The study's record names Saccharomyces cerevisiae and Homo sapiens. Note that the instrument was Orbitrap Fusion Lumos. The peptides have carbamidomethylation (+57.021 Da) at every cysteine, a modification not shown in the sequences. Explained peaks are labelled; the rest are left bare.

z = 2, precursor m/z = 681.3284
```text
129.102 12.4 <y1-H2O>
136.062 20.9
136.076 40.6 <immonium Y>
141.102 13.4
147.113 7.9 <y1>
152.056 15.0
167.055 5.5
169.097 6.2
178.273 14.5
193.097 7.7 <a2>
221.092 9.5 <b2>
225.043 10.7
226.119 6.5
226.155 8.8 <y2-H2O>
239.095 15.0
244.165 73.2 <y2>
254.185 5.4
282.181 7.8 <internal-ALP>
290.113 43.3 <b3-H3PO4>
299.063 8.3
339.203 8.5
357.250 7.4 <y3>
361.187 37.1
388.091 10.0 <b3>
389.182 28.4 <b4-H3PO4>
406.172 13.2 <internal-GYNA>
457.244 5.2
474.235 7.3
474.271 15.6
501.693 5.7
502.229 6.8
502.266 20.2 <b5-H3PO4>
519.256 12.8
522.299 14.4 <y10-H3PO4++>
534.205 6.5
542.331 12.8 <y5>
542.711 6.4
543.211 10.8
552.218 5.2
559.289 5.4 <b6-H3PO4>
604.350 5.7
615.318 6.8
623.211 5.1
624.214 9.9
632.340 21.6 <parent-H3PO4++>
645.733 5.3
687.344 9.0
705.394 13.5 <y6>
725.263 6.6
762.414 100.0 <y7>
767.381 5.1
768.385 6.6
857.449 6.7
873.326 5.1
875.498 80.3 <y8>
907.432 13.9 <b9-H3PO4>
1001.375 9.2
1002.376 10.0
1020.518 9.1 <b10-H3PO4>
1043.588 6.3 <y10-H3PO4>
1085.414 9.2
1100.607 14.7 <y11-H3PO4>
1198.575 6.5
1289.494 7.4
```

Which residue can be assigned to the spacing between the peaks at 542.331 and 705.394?
gap=163.063; residue=tyrosine (Y); residue mass=163.063

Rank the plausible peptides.
YGS(ph)VLGYNALPK, very strong, 99%

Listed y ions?
y1, y2, y3, y5, y6, y7 and y8.

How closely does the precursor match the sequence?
-0.4 ppm, based on a calculated m/z of 681.3287.